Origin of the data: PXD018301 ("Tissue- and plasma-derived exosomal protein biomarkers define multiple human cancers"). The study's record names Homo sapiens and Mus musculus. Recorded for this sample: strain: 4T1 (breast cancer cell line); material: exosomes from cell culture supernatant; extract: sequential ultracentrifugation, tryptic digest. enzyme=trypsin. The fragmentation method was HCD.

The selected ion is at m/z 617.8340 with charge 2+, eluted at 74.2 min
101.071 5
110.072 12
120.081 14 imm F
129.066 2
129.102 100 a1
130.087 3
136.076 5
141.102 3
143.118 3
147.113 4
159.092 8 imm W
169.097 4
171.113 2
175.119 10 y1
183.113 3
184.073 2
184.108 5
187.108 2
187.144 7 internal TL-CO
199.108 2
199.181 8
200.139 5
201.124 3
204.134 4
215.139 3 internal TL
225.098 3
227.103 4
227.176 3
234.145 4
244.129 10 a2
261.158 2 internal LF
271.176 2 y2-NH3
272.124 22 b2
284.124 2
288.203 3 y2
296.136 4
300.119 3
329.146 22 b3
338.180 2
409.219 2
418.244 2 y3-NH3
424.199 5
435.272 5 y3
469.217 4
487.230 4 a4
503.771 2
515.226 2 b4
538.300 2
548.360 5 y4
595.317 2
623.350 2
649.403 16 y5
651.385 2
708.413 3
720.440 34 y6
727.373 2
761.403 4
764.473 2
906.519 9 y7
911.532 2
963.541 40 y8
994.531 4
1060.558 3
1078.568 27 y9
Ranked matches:
* (cam)-VDGWATLFLR (85%)
Mods: carbamidomethylation on the N-terminus; Chemical formula: C58H87N15O15; Monoisotopic mass: 1233.6506 Da; Explained intensity: 71%; Backbone bonds with an ion: 9 of 9; Protein's organism: Mus musculus; Order not shown by the fragments: none